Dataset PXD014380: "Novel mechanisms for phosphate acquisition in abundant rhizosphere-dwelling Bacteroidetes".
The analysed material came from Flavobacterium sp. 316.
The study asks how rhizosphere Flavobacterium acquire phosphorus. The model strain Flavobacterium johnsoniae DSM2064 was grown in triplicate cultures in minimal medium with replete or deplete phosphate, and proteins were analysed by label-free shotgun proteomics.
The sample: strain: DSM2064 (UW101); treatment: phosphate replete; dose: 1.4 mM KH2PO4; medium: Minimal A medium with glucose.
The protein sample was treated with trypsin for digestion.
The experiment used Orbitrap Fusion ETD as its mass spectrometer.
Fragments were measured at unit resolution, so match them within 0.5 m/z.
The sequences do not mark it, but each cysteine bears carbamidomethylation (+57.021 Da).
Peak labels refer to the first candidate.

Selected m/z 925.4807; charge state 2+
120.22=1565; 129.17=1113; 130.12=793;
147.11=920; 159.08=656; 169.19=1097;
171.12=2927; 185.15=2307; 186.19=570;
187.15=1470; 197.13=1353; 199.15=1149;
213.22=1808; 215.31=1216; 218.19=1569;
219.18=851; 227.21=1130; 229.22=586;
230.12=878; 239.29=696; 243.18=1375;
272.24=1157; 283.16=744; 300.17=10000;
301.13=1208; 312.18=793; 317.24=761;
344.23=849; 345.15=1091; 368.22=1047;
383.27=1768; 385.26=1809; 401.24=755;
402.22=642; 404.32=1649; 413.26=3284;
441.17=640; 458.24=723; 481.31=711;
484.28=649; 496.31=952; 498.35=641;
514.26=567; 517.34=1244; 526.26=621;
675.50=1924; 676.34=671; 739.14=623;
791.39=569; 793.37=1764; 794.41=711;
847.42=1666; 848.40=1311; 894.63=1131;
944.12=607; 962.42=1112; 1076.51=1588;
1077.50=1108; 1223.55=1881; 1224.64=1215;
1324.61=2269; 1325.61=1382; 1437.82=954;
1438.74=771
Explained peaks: none made
Match: unassigned